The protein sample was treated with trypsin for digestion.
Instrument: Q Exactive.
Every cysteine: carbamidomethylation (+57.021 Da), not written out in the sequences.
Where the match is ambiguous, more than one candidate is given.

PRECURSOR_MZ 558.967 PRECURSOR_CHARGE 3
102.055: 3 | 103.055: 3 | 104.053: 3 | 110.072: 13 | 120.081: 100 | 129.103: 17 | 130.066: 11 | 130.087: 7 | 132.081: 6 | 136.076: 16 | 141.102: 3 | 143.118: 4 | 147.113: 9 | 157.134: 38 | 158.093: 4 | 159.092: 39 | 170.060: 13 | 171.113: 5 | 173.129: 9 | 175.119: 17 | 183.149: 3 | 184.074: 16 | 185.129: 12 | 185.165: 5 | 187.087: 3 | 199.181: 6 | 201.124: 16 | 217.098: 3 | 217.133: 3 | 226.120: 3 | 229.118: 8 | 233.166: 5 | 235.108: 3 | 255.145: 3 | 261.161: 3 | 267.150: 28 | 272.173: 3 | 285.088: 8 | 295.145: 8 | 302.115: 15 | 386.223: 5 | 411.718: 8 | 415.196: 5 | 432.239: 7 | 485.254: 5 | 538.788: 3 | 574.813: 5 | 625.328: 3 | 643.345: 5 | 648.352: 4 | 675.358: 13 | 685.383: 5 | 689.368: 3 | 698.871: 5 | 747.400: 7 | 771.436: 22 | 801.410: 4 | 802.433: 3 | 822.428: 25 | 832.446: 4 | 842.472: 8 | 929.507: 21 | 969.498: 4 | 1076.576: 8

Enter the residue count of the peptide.
Length: 14 residues.

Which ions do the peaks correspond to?
147.11: y(1), 771.44: y(6), 386.22: y(6)^2, 842.47: y(7), 929.51: y(8), 1076.58: y(9), 538.79: y(9)^2, 802.43: y(13)^2, 185.13: b(2), 129.10: y(1)-H2O, 130.09: y(1)-NH3, 130.07: y(2)-NH3^2, 157.13: a(2), 201.12: internal DL-CO, 217.10: internal FS-H2O, 229.12: internal DL, 233.17: internal LF-CO, 235.11: internal FS, 261.16: internal LF, 302.12: internal WD, 415.20: internal LWD, 625.33: internal PERIE, 102.06: immonium E, 120.08: immonium F, 159.09: immonium W

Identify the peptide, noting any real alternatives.
ALWDLFSAPERIEK
Match probability: 0.99

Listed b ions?
b2.

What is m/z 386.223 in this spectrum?
The ion y(6)^2 gives the peak at m/z 386.223; it corresponds to the last 6 residues (PERIEK), charge 2+.

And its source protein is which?
Arsenite resistance protein Ars2 (NCU02800, Q7SEL2), residues 420 to 433.

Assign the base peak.
m/z 120.081, ion immonium F, the immonium ion of phenylalanine.